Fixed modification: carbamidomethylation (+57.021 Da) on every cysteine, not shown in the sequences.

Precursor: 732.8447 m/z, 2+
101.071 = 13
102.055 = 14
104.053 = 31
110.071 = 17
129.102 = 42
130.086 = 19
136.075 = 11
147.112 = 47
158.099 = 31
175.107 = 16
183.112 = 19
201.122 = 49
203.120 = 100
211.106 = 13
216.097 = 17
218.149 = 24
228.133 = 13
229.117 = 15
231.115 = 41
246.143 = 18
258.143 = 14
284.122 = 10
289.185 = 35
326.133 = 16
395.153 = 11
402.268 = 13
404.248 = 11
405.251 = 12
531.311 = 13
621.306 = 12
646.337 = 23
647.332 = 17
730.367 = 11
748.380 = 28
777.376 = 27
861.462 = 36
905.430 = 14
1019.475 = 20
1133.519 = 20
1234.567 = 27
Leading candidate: MVTNNQMDEIAAK, 99%
Formula: C59H101N17O22S2
Monoisotopic mass: 1463.6748 Da
Precursor error: -0.0 ppm
Matched intensity: 64%
Backbone bonds with an ion: 11 of 12
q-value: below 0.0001
From protein: THO complex 1 (THOC1, A0A671Y1A4)
Organism: Sparus aurata
Order taken from the database: M1-V2
Marked peaks: 101.071 (immonium Q); 102.055 (immonium E); 104.053 (immonium M); 129.102 (y1-H2O+); 130.086 (y1-NH3+); 147.112 (y1+); 201.122 (y2-NH3+); 203.120 (a2+); 216.097 (internal-TN); 218.149 (y2+); 231.115 (b2+); 289.185 (y3+); 402.268 (y4+); 531.311 (y5+); 646.337 (y6+); 777.376 (y7+); 905.430 (y8+); 1019.475 (y9+); 1133.519 (y10+); 1234.567 (y11+)

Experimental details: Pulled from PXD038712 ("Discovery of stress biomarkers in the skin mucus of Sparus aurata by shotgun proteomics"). The biological source of the sample is Sparus aurata. Sample details: material: skin mucus; treatment: hypoxia. Protease: trypsin. Note that the instrument was Q Exactive.